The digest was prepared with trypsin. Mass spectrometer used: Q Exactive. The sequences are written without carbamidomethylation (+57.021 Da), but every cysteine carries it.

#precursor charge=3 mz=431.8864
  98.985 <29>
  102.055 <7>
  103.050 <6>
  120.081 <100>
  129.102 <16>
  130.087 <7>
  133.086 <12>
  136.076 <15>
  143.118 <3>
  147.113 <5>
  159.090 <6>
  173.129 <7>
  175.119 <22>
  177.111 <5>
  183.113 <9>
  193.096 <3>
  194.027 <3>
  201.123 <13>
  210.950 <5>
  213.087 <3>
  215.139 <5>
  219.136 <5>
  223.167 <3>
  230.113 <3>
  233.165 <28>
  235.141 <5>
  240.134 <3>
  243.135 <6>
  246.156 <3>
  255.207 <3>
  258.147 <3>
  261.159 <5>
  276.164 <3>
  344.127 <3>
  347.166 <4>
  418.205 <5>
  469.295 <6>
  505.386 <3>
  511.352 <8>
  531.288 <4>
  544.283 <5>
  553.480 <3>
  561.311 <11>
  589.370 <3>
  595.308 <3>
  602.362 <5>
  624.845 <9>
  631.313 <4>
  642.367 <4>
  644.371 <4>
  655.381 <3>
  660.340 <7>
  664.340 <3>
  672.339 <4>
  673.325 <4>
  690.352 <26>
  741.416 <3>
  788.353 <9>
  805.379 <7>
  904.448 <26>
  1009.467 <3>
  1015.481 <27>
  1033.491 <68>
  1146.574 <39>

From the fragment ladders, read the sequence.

Neutral precursor mass: 1292.637 Da, from m/z 431.8864 at charge 3+.

Beginning at water plus a proton (19.018), read the y ions from the C-terminus:
y1 175.119: +156.101 = R
y2 276.164: +101.045 = T
y4 561.311: +285.147 = possibly E + R, or V + W
y5 690.352: +129.041 = E
y6 805.379: +115.027 = D
y7 904.448: +99.069 = V
y8 1033.491: +129.043 = E
y9 1146.574: +113.083 = L/I
Between the last y ion and the whole peptide (MH+): 147.07 = F

That gives FLEVDE<285.147>TR; these steps do not settle the rest. L is written for L/I.

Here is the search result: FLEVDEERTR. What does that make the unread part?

285.147 = ER (calculated 285.144)
Its calculated mass is 1292.636 Da, and the precursor gives 1292.637.

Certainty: very high
Matched peaks: 102.055 = imm E, 120.081 = imm F, 175.119 = y1, 215.139 = int. LE-CO, 233.165 = a2, 243.135 = int. LE, 261.159 = b2, 276.164 = y2, 544.283 = y4-NH3, 561.311 = y4, 672.339 = y5-H2O, 673.325 = y5-NH3, 690.352 = y5, 788.353 = y6-NH3, 805.379 = y6, 904.448 = y7, 1015.481 = y8-H2O, 1033.491 = y8, 1146.574 = y9